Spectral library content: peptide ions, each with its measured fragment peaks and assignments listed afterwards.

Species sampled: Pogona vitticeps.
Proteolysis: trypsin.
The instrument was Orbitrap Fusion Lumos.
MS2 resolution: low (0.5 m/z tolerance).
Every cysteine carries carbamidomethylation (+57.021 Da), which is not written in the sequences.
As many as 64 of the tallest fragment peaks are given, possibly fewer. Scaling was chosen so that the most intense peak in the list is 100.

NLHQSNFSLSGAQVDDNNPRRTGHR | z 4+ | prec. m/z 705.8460
1) 456.06:11
2) 464.91:9 b8^2+
3) 522.53:6 y13^3+
4) 585.33:6
5) 594.23:13 y16^3+
6) 609.59:13
7) 611.90:12 y10^2+
8) 628.55:8
9) 631.75:8
10) 633.93:10
11) 640.83:7
12) 645.02:8
13) 649.56:38
14) 655.79:7
15) 657.70:13
16) 660.78:10
17) 669.29:34 y11^2+
18) 673.20:9
19) 680.29:100
20) 684.43:8
21) 686.18:15
22) 694.35:22 b6
23) 699.94:74
24) 719.03:15 y12^2+
25) 736.76:11
26) 765.70:7
27) 770.27:16
28) 776.75:17
29) 777.44:10
30) 780.14:17
31) 783.22:17 y13^2+
32) 788.29:7
33) 792.07:8
34) 797.87:11
35) 803.32:7
36) 807.34:13
37) 812.54:26
38) 815.29:10
39) 818.27:13 y14^2+ or b22^3+
40) 820.02:25
41) 829.51:7
42) 836.66:9
43) 838.70:12
44) 841.63:9
45) 844.77:22
46) 847.74:19
47) 852.16:8
48) 860.15:9
49) 865.51:20
50) 879.58:9 y7
51) 881.73:18
52) 890.66:39 y16^2+
53) 905.02:13
54) 910.50:12 b8-18
55) 913.58:7
56) 928.51:12 b8
57) 936.73:9
58) 938.63:7
59) 946.92:7 y17^2+
60) 947.73:10
61) 971.21:12
62) 990.38:11 y18^2+
63) 1072.50:7
64) 1187.48:8
P(correct): 99%

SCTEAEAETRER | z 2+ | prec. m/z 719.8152
1) 175.11:30 y1
2) 213.05:6
3) 248.05:23 b2
4) 258.10:14
5) 302.09:6
6) 331.23:7 b3-18
7) 349.11:10 b3
8) 381.39:23 y6^2+
9) 460.22:13 b4-18 or y3
10) 478.28:17 b4
11) 481.30:53 y8^2+
12) 531.25:8 b5-18
13) 544.33:15 y4-17
14) 545.54:9
15) 549.26:9 b5
16) 561.41:29 y4
17) 579.03:7
18) 587.59:6
19) 591.43:5
20) 596.53:21 y10^2+
21) 613.01:6
22) 643.43:6
23) 660.41:9
24) 665.58:12
25) 667.67:14
26) 670.65:8
27) 674.59:46
28) 678.27:13 b6
29) 686.55:6
30) 688.78:10
31) 690.37:13 y5
32) 693.83:7
33) 698.02:62
34) 701.58:16
35) 702.49:9
36) 704.88:15
37) 710.98:100 precursor-18^2+
38) 744.35:37 y6-17
39) 761.46:33 y6
40) 787.35:5
41) 789.50:6
42) 794.55:9
43) 830.51:7
44) 855.41:6
45) 873.48:43 y7-17
46) 878.48:8 b8
47) 890.45:19 y7
48) 900.64:13
49) 919.44:6
50) 944.46:54 y8-17
51) 961.51:24 y8
52) 1030.48:8
53) 1055.63:6
54) 1073.50:25 y9-17
55) 1090.58:11 y9
56) 1131.54:10
57) 1135.62:13 b10
58) 1149.56:6
59) 1153.53:6
60) 1174.58:58 y10-17
61) 1191.61:24 y10
62) 1236.54:20 a11
63) 1264.53:69 b11
64) 1282.53:37
P(correct): 99%